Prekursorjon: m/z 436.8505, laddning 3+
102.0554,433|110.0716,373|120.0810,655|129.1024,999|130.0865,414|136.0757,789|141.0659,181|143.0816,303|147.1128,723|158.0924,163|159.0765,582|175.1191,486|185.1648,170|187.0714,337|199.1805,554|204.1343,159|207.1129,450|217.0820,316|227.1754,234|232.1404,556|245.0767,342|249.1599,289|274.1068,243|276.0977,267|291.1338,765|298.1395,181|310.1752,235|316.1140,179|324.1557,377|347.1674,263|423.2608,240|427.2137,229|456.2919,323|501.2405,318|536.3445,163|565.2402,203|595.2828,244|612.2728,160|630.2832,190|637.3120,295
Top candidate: DAEDALEAM[Oxidation]DGR (99%)
Mods: oxidation on M9; Molecular formula: C50H81N15O24S; Mass error: -0.2 ppm; Share of listed intensity explained: 26%; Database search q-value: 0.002; Precursor neutral mass: 1307.530 Da
Ions assigned: a2 (159.0765); y2 (232.1404); y1 (175.1191); Imm-E (102.0554); b2 (187.0714); y5-CH4SO (501.2405); y3 (347.1674); y5 (565.2402); y6-CH4SO (630.2832); b3 (316.1140); y1-NH3 (158.0924)

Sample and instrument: In terms of species, the sample is from Drosophila melanogaster. The peptides result from digestion with trypsin. Spectra were recorded on Q Exactive using HCD fragmentation.